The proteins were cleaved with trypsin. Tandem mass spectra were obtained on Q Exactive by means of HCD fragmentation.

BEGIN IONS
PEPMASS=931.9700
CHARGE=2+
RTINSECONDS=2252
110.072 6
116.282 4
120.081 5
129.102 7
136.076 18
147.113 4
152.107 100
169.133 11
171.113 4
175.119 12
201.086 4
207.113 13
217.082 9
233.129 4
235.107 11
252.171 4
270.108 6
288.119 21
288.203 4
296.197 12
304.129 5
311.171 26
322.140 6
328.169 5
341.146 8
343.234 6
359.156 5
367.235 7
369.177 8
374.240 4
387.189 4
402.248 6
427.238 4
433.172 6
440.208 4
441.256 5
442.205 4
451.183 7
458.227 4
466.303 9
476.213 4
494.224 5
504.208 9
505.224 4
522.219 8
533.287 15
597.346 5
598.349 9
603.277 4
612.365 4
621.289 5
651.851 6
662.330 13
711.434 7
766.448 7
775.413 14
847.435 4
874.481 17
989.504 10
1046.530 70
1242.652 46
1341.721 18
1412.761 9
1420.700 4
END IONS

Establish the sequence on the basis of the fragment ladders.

With a charge of 2+, the precursor at m/z 931.9700 amounts to 1861.925 Da as a neutral molecule.

y series (read from the C-terminus; start 19.018, water plus a proton):
y1 175.119: +156.101 = R
y2 288.203: +113.084 = L/I
y3 402.248: +114.045 = N
y4 533.287: +131.039 = M
y5 662.330: +129.043 = E
y6 775.413: +113.083 = L/I
y7 874.481: +99.068 = V
y8 989.504: +115.023 = D
y9 1046.530: +57.026 = G
y 1242.652: +196.122 = a gap, perhaps P + V
y 1341.721: +99.069 = V
y 1412.761: +71.040 = A
From the last y ion to the intact peptide (MH+): 450.17 = a gap that this step does not resolve

The b ions, taken from the N-terminus, build up from a proton (1.007):
b2 235.107: +234.100 = a gap, perhaps A + Y, or F + S, or H + P
b3 322.140: +87.033 = S
b4 451.183: +129.043 = E
b5 522.219: +71.036 = A
b6 621.289: +99.070 = V

The steps fix (234.100 Da)SEAV(196.122 Da)GDVLEMNLR, where a mass stands for residues that they leave open. Mass does not tell L from I, so L stands for either.

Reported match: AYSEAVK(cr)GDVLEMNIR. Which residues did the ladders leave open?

AY accounts for the 234.100 gap (calc. 234.100).
K(cr) accounts for the 196.122 gap (calc. 196.121).
The peptide's calculated mass is 1861.924 Da.

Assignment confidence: 0.99
Annotated peaks:
y9	1046.530
y10	1242.652
int(SEA)	288.119
y11	1341.721
imm Y	136.076
y7	874.481
y4	533.287
y6	775.413
a2	207.113
y5	662.330
y1	175.119
int(VK(cr))	296.197
b2	235.107
y8	989.504
y12	1412.761
int(SE)	217.082
b5-H2O	504.208
b5	522.219
int(K(cr)GD)	369.177
int(AVK(cr))	367.235
b4	451.183
y3	402.248
b3	322.140
b4-H2O	433.172
int(SEA-H2O)	270.108
b6	621.289
b3-H2O	304.129
a5	494.224
b6-H2O	603.277
int(SEAV)	387.189
int(AV)	171.113
y2	288.203
int(EA)	201.086